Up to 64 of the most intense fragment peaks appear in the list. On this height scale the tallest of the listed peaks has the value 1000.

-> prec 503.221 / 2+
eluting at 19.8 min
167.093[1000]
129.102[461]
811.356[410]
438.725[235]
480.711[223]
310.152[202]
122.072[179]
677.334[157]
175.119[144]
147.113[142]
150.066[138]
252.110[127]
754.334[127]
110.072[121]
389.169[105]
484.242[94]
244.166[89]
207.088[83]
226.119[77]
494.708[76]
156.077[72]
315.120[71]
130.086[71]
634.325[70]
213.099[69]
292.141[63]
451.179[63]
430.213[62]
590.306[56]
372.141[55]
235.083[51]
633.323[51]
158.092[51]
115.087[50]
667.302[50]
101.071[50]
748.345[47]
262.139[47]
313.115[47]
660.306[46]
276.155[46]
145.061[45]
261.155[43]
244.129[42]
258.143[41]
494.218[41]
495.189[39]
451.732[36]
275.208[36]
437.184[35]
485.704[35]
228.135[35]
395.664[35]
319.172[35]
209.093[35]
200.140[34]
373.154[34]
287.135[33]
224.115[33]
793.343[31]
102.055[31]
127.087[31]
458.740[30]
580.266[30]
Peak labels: 175.119 is y1 +R; 580.266 is y6; 667.302 is y7 +S; 754.334 is y8 +S; 811.356 is y9 +G; 252.110 is b2 +H(cam)G; 158.092 is y1-NH3; 793.343 is y9-H2O; 167.093 is a1; 224.115 is a2; 494.218 is parent-H2O++; 494.708 is parent-NH3++; 110.072 is imm(H)
Putative IDs:
1. H(cam)GSSSGSSSR (60%)
2. (cam)-HGSSSGSSSR (30%)
These differ only in where the modification sits.
From protein: Hornerin (HRNR, Q86YZ3)
Organism: Homo sapiens
Precursor neutral mass: 1004.427 Da

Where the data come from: organism=Homo sapiens. Protease used: trypsin. Tandem mass spectra were obtained on Q Exactive by means of HCD fragmentation.